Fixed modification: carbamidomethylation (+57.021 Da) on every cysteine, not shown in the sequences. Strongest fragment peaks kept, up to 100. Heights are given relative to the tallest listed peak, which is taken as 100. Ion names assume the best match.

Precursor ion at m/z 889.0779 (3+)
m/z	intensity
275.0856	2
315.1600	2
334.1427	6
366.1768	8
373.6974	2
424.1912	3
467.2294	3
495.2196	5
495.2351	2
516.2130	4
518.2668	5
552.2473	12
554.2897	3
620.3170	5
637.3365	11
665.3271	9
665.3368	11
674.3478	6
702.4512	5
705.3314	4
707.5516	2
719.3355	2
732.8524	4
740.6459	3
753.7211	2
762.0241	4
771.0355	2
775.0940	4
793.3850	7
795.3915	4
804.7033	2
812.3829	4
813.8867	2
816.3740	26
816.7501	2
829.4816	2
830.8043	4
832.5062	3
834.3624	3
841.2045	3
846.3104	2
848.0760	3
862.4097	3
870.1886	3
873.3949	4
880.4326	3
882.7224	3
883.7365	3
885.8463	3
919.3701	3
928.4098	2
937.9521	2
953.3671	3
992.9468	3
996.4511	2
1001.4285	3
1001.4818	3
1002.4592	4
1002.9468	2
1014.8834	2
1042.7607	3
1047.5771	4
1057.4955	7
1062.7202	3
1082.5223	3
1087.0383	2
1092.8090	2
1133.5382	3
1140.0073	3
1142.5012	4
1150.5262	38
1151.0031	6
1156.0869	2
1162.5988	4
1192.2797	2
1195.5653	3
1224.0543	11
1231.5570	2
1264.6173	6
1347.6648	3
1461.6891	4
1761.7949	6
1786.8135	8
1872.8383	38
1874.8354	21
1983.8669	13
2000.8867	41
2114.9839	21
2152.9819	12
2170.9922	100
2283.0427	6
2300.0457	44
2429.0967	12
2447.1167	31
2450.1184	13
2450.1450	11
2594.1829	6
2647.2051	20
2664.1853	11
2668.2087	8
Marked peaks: y6 = 702.4512, y9 = 1047.5771, y10 = 1162.5988, y12 = 1347.6648, y12(2+) = 674.3478, y16 = 1872.8383, y17 = 2000.8867, y18(2+) = 1057.4955, y19 = 2170.9922, y20 = 2300.0457, y20(2+) = 1150.5262, y21 = 2447.1167, y21(2+) = 1224.0543, y21(3+) = 816.3740, y22 = 2594.1829, b3 = 366.1768, b4 = 495.2196, b5 = 552.2473, b6 = 665.3271, b7 = 793.3850, b8 = 880.4326, y12-18(2+) = 665.3368, y16-17(2+) = 928.4098, y17-17 = 1983.8669, y19-18 = 2152.9819, y20-17 = 2283.0427, y21-18 = 2429.0967, b8-18 = 862.4097, a4 = 467.2294, a6 = 637.3365, FEG internal = 334.1427, FFE internal = 424.1912
Suggested sequence: AFFEGLQSCYDANN(+0.98)SEESKNIIK
Posterior probability: 95%
Other candidates: none
Calculated monoisotopic mass: 2664.2014 Da
Explained intensity: 62%
Organism: Chryseobacterium nematophagum
Neutral mass: 2664.212 Da

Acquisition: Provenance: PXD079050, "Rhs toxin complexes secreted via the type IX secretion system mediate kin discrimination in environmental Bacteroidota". Sample from Chryseobacterium nematophagum. Digestion protease: trypsin. Mass spectrometer used: timsTOF HT.